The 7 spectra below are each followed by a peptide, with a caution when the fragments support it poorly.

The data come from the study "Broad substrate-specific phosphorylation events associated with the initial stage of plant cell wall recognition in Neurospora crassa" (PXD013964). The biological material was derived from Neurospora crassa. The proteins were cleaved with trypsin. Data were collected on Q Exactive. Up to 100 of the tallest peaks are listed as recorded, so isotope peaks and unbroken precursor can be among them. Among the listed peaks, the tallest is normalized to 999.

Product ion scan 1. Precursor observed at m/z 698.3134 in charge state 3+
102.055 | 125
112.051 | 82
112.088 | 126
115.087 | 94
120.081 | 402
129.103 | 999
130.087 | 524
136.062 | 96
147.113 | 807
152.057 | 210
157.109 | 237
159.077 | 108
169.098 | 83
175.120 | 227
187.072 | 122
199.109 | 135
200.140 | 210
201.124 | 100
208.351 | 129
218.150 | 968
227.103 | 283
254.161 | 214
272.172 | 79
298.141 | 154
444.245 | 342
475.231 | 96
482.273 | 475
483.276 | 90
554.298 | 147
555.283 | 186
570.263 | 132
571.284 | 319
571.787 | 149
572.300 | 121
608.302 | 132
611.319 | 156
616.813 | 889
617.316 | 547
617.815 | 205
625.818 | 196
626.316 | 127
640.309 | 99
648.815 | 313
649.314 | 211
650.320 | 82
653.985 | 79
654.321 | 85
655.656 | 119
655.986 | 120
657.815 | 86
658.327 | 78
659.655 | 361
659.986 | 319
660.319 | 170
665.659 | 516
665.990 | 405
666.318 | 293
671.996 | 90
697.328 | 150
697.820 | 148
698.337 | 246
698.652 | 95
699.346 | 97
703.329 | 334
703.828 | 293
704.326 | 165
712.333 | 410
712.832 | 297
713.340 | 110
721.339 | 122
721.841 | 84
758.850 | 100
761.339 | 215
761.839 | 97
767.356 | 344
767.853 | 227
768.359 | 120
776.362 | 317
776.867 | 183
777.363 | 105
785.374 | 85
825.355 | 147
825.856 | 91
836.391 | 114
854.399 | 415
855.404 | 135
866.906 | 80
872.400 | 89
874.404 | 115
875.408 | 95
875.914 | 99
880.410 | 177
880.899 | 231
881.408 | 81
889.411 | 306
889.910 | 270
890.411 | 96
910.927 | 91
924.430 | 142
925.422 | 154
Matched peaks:
  147.113 y1
  218.150 y2
  444.245 y4
  572.300 y5
  571.284 y10++
  254.161 b2
  482.273 b4
  611.319 b5
  785.374 b7
  825.355 b14++
  129.103 y1-H2O
  130.087 y1-NH3
  200.140 y2-H2O
  201.124 y2-NH3
  554.298 y5-H2O
  555.283 y5-NH3
  175.120 b3-H2O++
  854.399 b8-H3PO4
  712.333 b13-H3PO4++
  776.362 b14-H3PO4++
  889.411 b16-H3PO4++
  665.659 prec-H3PO4+++
  199.109 int PE-CO
  227.103 int PE
  298.141 int PEA
  570.263 int PSRND
  102.055 imm. E
  112.088 imm. R-NH3
  483.276 b4 M+1
  571.787 y10++ M+1
  665.990 prec-H3PO4+++ M+1
  712.832 b13-H3PO4++ M+1
  713.340 b13-H3PO4++ M+2
  776.867 b14-H3PO4++ M+1
  777.363 b14-H3PO4++ M+2
  825.856 b14++ M+1
  855.404 b8-H3PO4 M+1
  889.910 b16-H3PO4++ M+1
  890.411 b16-H3PO4++ M+2
Best hit: RPLDESSS(ph)PSRNDQPEAK (75%); or RPLDES(ph)SSPSRNDQPEAK (15%)
Species: Neurospora crassa

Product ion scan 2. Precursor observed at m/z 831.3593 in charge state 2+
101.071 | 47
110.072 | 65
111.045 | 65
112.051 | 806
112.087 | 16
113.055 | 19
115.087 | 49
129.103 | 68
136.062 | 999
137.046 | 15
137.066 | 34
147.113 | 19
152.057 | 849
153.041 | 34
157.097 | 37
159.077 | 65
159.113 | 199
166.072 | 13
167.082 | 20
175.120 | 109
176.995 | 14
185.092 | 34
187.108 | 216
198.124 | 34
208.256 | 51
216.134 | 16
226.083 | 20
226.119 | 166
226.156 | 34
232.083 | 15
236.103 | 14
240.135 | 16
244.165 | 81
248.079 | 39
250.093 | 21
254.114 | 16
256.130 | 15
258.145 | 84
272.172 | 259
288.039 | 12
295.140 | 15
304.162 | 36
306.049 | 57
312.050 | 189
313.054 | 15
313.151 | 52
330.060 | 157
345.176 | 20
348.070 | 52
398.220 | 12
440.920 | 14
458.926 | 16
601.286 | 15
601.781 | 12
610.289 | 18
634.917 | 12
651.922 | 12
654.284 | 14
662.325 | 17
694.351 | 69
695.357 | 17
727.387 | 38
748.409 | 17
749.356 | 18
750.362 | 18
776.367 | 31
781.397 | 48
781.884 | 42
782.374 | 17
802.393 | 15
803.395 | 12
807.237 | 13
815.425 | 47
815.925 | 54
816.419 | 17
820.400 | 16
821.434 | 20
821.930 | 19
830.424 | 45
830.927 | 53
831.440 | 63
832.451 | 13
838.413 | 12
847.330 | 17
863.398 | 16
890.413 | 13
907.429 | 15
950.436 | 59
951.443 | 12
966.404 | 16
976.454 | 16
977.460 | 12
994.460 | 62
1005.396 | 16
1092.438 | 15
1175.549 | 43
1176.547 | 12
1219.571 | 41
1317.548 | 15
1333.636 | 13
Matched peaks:
  175.120 y1
  272.172 y2
  847.330 y7
  1005.396 y9
  1092.438 y10
  1317.548 y12
  187.108 b2
  258.145 b3
  345.176 b4
  662.325 y6-H3PO4
  749.356 y7-H3PO4
  820.400 y8-H3PO4
  907.429 y9-H3PO4
  994.460 y10-H3PO4
  1219.571 y12-H3PO4
  610.289 y12-H3PO4++
  240.135 b3-H2O
  159.113 a2
  782.374 prec-H3PO4++
  101.071 imm. Q
  112.087 imm. R-NH3
Best hit: SVASPQSSASGYTS(ph)PR (90%); or SVASPQSSASGYT(ph)SPR (5%)
Mass error: -3.2 ppm; Intensity explained: 19%; Species: Neurospora crassa

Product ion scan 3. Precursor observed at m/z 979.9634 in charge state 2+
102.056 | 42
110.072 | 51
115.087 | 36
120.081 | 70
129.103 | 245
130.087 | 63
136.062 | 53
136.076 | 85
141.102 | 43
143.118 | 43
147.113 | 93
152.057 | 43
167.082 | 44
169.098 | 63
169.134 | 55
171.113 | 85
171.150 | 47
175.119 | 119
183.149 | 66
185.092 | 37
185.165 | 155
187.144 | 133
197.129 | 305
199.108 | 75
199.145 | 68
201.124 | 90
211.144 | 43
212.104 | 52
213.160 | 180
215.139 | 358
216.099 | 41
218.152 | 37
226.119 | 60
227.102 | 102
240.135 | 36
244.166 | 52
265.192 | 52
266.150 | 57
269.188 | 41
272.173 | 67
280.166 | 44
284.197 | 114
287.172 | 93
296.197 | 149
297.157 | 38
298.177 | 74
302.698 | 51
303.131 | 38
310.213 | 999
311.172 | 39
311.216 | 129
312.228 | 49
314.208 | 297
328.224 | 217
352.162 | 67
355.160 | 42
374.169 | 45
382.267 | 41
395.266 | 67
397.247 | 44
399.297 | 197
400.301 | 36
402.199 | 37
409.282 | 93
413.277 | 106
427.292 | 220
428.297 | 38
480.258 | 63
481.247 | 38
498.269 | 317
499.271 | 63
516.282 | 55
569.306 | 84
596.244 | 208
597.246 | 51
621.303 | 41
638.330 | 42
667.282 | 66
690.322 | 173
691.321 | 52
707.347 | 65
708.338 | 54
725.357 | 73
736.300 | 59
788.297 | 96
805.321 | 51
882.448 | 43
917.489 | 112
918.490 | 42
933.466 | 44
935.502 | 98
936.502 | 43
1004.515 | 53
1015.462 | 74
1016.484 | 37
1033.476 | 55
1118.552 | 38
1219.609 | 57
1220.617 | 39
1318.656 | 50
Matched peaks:
  147.113 y1
  218.152 y2
  596.244 y5
  667.282 y6
  215.139 b2
  328.224 b3
  427.292 b4
  129.103 y1-H2O
  130.087 y1-NH3
  201.124 y2-NH3
  287.172 y3-H3PO4
  498.269 y5-H3PO4
  569.306 y6-H3PO4
  736.300 y7-H3PO4
  1033.476 y10-H3PO4
  197.129 b2-H2O
  310.213 b3-H2O
  409.282 b4-H2O
  187.144 a2
  399.297 a4
  280.166 int SPL-H2O
  296.197 int TLV-H2O
  298.177 int SPL
  303.131 int TNS
  312.228 int LVV
  314.208 int TLV
  402.199 int VTNS
  413.277 int TLVV
  311.216 b3-H2O M+1
  400.301 a4 M+1
  428.297 b4 M+1
  499.271 y5-H3PO4 M+1
  597.246 y5 M+1
Best hit: LTLVVTNSPLSS(ph)APNS(ph)AK (40%); or LTLVVTNS(ph)PLSSAPNS(ph)AK (40%); or LTLVVT(ph)NSPLSSAPNS(ph)AK (10%); or LTLVVTNSPLS(ph)SAPNS(ph)AK (5%)
Species: Neurospora crassa

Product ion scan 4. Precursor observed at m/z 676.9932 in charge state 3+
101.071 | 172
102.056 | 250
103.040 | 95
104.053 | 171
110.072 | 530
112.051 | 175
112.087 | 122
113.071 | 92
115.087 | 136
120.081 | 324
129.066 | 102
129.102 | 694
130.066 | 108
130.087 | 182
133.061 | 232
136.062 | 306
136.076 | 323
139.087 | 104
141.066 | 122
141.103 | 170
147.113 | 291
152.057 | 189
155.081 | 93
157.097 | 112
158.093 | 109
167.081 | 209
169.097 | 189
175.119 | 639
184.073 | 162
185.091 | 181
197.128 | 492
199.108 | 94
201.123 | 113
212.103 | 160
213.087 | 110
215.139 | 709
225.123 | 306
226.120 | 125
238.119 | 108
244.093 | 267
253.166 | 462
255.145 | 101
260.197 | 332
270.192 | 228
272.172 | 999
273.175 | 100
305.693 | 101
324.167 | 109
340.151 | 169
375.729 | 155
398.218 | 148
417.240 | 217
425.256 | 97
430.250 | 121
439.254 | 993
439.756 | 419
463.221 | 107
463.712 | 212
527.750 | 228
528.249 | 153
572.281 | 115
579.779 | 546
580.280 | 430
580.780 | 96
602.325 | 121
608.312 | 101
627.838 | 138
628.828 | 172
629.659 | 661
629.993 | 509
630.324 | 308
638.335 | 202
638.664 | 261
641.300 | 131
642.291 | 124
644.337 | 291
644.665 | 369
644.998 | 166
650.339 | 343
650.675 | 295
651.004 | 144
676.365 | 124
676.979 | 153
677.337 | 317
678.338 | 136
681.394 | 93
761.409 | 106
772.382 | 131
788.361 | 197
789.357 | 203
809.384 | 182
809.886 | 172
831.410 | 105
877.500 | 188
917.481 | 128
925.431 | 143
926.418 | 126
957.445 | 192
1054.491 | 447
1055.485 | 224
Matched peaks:
  175.119 y1
  238.119 y4++
  572.281 y5
  957.445 y9
  1054.491 y10
  527.750 y10++
  788.361 y14++
  270.192 b2
  305.693 b5++
  158.093 y1-NH3
  641.300 y6-H2O
  642.291 y6-NH3
  831.410 y16-H3PO4++
  253.166 b2-NH3
  877.500 b8-H3PO4
  439.254 b8-H3PO4++
  644.337 prec-H3PO4+++
  102.056 imm. E
  112.087 imm. R-NH3
  439.756 b8-H3PO4++ M+1
  528.249 y10++ M+1
  1055.485 y10 M+1
Best hit: LRPSRPTS(ph)PPNSSPNGER (70%); or LRPSRPT(ph)SPPNSSPNGER (20%); or LRPS(ph)RPTSPPNSSPNGER (5%)
Species: Neurospora crassa

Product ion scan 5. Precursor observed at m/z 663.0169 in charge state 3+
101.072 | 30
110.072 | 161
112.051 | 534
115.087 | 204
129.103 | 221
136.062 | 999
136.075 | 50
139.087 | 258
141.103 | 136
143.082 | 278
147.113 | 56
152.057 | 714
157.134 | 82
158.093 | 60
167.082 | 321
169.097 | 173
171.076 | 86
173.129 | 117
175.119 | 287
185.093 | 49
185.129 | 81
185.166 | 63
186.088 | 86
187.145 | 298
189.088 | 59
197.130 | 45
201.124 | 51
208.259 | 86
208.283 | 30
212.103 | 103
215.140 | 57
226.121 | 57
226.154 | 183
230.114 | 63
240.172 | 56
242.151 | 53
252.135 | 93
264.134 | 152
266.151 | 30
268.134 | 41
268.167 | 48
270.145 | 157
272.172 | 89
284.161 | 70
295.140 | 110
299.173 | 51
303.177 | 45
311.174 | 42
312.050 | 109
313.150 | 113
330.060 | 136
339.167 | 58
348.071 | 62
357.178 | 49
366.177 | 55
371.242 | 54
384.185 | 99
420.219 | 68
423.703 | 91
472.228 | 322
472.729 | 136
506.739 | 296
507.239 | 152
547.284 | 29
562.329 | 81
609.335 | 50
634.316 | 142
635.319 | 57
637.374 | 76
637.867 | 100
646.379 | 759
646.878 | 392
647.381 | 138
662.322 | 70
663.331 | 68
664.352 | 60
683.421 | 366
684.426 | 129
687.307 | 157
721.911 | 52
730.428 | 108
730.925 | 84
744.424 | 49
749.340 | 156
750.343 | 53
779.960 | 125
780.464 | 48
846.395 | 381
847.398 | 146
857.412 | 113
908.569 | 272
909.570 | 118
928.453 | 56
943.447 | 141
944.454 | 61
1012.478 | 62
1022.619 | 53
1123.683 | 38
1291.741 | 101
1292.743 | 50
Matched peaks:
  175.119 y1
  371.242 y3
  683.421 y6
  908.569 y8
  1022.619 y9
  562.329 y10++
  1291.741 y12
  646.379 y12++
  143.082 b2
  230.114 b3
  158.093 y1-NH3
  637.374 y12-H2O++
  637.867 y12-NH3++
  730.428 y14-H3PO4++
  779.960 y15-H3PO4++
  212.103 b3-H2O
  313.150 b4-H2O
  115.087 a2
  252.135 int PAT-H2O
  268.167 int VPA
  270.145 int PAT
  609.335 int PATNPK
  646.878 y12++ M+1
  647.381 y12++ M+2
  684.426 y6 M+1
  730.925 y14-H3PO4++ M+1
  780.464 y15-H3PO4++ M+1
  909.570 y8 M+1
  1292.743 y12 M+1
Best hit: AASTVS(ph)VPATNPKPSKPVR (99%)
Mass error: -0.5 ppm; Intensity explained: 33%; Species: Neurospora crassa

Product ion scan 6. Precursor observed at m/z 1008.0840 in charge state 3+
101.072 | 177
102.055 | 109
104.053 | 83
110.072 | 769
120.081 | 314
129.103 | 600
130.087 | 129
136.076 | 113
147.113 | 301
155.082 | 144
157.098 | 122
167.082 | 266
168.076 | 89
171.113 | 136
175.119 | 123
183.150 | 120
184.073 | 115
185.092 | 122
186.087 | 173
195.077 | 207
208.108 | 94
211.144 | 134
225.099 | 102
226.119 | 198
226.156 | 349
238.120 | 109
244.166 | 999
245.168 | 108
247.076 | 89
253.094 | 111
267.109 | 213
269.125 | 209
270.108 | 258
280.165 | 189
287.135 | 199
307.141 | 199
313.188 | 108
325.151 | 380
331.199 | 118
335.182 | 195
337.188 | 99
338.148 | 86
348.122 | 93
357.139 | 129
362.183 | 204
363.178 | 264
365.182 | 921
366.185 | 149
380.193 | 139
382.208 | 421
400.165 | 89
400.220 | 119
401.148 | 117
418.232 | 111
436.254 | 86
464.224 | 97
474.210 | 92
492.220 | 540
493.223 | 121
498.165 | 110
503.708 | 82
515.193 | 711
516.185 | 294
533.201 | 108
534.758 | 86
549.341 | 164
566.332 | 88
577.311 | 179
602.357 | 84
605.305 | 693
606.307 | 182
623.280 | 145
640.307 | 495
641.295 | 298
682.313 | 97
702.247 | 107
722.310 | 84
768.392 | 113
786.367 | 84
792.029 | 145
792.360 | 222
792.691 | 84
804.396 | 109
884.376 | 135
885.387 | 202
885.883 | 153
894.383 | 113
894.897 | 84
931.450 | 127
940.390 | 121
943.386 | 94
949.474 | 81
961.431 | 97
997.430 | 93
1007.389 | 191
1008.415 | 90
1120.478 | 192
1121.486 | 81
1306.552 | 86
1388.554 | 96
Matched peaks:
  147.113 y1
  244.166 y2
  331.199 y3
  418.232 y4
  602.357 y6
  884.376 y8
  943.386 y17++
  186.087 b2
  287.135 b3
  533.201 b5
  129.103 y1-H2O
  130.087 y1-NH3
  226.156 y2-H2O
  313.188 y3-H2O
  157.098 y3-H2O++
  400.220 y4-H2O
  949.474 y9-H3PO4
  894.383 y17-H3PO4++
  168.076 b2-H2O
  269.125 b3-H2O
  270.108 b3-NH3
  400.165 b4-H2O
  401.148 b4-NH3
  515.193 b5-H2O
  516.185 b5-NH3
  503.708 b10-H2O++
  1120.478 b11-NH3
  101.072 a1
  226.119 int PGA
  338.148 int AHE
  348.122 int TMD
  357.139 int PGSD
  362.183 int HEL-H2O
  363.178 int PGAH
  380.193 int HEL
  492.220 int PGAHE
  605.305 int PGAHEL
  102.055 imm. E
  104.053 imm. M
  110.072 imm. H
  136.076 imm. Y
  245.168 y2 M+1
  493.223 int PGAHE M+1
  606.307 int PGAHEL M+1
  1121.486 b11-NH3 M+1
Best hit: QGTMDPGAHELPGSDTEDHYS(ph)DAISSPK (55%); or QGTMDPGAHELPGSDTEDHYSDAISS(ph)PK (20%); or QGTMDPGAHELPGSDTEDHYSDAIS(ph)SPK (10%)
Species: Neurospora crassa

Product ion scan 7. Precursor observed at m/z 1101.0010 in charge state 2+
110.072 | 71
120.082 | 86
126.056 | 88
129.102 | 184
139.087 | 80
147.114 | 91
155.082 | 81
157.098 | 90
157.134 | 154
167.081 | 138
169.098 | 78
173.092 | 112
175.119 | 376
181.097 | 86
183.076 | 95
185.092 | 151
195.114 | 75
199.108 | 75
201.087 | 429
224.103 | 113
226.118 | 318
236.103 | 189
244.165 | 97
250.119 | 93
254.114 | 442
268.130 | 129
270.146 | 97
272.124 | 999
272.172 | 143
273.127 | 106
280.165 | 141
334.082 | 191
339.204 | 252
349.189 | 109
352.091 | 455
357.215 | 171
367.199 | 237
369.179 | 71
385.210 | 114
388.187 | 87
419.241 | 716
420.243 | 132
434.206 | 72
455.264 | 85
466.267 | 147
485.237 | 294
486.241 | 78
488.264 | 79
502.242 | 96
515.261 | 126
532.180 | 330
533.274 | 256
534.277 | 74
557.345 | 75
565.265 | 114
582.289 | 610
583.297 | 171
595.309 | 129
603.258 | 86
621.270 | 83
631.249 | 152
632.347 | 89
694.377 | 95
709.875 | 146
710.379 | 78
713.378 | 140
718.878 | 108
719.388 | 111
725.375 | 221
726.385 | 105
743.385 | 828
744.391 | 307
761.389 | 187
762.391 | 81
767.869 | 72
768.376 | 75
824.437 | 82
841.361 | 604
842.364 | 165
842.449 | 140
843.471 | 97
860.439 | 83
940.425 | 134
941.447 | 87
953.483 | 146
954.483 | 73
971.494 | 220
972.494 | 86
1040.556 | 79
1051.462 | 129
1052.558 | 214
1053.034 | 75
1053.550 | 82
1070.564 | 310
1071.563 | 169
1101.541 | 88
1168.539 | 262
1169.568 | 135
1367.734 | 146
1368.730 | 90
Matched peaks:
  175.119 y1
  419.241 y3
  841.361 y7
  940.425 y8
  1168.539 y10
  201.087 b2
  272.124 b3
  385.210 b4
  488.264 y4-H3PO4
  743.385 y7-H3PO4
  842.449 y8-H3PO4
  971.494 y9-H3PO4
  1051.462 y9-H2O
  1070.564 y10-H3PO4
  1367.734 y13-H3PO4
  767.869 y14-H3PO4++
  183.076 b2-H2O
  254.114 b3-H2O
  367.199 b4-H2O
  173.092 a2
  357.215 a4
  157.098 int PS-CO
  167.081 int PS-H2O
  169.098 int PA
  181.097 int PT-H2O
  185.092 int PS
  199.108 int PT
  334.082 int PSS(ph)-H2O
  352.091 int PSS(ph)
  120.082 imm. F
  273.127 b3 M+1
  420.243 y3 M+1
  744.391 y7-H3PO4 M+1
  768.376 y14-H3PO4++ M+1
  842.364 y7 M+1
  972.494 y9-H3PO4 M+1
  1071.563 y10-H3PO4 M+1
  1368.730 y13-H3PO4 M+1
Best hit: EAAIPSS(ph)PTVVEVPASS(ph)PFR (85%); or EAAIPS(ph)SPTVVEVPASS(ph)PFR (10%)
Mass error: +0.9 ppm; Intensity explained: 52%; Species: Neurospora crassa